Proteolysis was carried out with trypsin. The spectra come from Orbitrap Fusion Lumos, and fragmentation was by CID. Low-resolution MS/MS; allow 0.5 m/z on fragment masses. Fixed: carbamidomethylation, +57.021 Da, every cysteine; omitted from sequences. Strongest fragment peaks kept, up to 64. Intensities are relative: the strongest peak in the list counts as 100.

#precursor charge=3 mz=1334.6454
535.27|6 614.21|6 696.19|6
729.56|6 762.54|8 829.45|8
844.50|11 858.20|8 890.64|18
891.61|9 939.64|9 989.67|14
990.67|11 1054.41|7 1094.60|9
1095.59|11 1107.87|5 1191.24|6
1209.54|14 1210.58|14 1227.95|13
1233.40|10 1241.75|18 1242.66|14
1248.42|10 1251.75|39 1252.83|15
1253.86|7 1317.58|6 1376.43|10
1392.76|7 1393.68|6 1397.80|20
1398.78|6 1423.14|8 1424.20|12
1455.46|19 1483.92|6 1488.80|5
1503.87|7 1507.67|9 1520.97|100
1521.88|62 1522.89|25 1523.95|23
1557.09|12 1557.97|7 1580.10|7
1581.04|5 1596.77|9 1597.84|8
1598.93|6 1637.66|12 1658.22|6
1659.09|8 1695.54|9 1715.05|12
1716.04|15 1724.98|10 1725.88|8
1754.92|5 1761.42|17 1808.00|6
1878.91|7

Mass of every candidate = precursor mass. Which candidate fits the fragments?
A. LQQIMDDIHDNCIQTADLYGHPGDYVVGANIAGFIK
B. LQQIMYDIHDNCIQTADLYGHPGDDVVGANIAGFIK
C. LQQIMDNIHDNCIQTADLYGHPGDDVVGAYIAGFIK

LQQIMDDIHDNCIQTADLYGHPGDYVVGANIAGFIK (A).

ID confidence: 99%
Assigned peaks: 729.56 = b(6); 762.54 = y(7); 829.45 = y(16)++; 844.50 = b(7); 858.20 = y(17)++; 890.64 = y(9); 891.61 = y(9) iso1; 939.64 = y(18)++ or b(8)-H2O; 989.67 = y(10); 990.67 = y(10) iso1; 1094.60 = b(9); 1209.54 = b(10); 1241.75 = b(21)++; 1248.42 = b(34)+++ or y(34)-H2O+++; 1251.75 = y(12); 1252.83 = y(12) iso1; 1376.43 = b(24)++; 1483.92 = b(12); 1503.87 = y(15)-NH3; 1507.67 = b(26)++; 1520.97 = y(15); 1521.88 = y(15) iso1; 1557.09 = b(27)++; 1580.10 = y(29)++; 1596.77 = b(13); 1597.84 = b(13) iso1; 1637.66 = y(30)++; 1715.05 = y(17); 1716.04 = y(17) iso1; 1724.98 = b(14); 1725.88 = b(14) iso1; 1878.91 = b(16)-H2O